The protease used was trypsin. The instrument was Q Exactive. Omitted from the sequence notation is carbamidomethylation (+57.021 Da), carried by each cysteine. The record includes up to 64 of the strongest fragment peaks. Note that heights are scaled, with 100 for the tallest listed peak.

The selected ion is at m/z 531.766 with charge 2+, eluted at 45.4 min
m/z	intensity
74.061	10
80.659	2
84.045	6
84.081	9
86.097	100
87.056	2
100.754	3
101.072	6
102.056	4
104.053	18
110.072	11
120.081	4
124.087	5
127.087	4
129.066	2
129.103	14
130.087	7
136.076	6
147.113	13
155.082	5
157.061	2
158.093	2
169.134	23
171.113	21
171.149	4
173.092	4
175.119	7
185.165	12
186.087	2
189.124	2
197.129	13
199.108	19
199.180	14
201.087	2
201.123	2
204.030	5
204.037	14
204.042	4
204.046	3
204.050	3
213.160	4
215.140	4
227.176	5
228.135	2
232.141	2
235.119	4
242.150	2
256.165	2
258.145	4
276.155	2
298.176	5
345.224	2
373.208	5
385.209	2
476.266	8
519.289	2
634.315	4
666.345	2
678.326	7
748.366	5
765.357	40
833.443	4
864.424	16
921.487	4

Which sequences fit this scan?
1) TPVSSDMLGR 99%

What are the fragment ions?
74.061 a1
86.097 immonium L/I
104.053 immonium M
158.093 y1-NH3
169.134 internal PV-CO
171.113 a2
175.119 y1
197.129 internal PV
199.108 b2
232.141 y2
298.176 b3
345.224 y3
385.209 b4
476.266 y4
678.326 y6
765.357 y7
864.424 y8

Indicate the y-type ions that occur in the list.
y1, y2, y3, y4, y6, y7 and y8.

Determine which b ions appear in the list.
b2, b3 and b4.